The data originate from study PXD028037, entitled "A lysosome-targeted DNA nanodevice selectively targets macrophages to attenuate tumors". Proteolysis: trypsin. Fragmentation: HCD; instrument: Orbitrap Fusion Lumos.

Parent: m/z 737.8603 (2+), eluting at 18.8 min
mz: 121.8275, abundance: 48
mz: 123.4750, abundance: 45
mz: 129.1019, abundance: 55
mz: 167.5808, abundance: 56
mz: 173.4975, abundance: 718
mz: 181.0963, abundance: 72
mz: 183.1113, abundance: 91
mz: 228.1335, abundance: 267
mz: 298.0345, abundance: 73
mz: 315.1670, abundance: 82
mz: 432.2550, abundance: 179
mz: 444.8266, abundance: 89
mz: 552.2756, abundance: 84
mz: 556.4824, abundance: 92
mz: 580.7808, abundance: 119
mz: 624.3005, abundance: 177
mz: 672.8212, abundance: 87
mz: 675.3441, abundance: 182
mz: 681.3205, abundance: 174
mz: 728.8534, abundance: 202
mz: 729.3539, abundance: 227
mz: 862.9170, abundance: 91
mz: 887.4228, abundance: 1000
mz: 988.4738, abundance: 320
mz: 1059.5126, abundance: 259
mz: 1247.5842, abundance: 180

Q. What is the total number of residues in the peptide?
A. Peptide length = 13 residues.

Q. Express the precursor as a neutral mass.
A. Multiplying (m/z − 1.00728) by 2 gives a neutral mass of 1473.706 Da.

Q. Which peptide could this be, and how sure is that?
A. INSTATPDQDREK
Probability correct: 0.99

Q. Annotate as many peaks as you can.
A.
- y3, 432.2550
- y5, 675.3441
- y7, 887.4228
- y8, 988.4738
- y9, 1059.5126
- y10^2, 580.7808
- y11, 1247.5842
- y11^2, 624.3005
- y12^2, 681.3205
- b2, 228.1335
- b3, 315.1670
- y1-H2O, 129.1019
- parent-H2O^2, 728.8534
- parent-NH3^2, 729.3539

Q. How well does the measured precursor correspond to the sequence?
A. That is an error of +0.1 ppm, since the calculated m/z is 737.8603.

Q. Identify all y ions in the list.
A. y3, y5, y7, y8, y9, y10, y11 and y12.

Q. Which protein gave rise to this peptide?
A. STE20-like serine/threonine-protein kinase (Slk, O54988), residues 1090 to 1102.

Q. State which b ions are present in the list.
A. b2 and b3.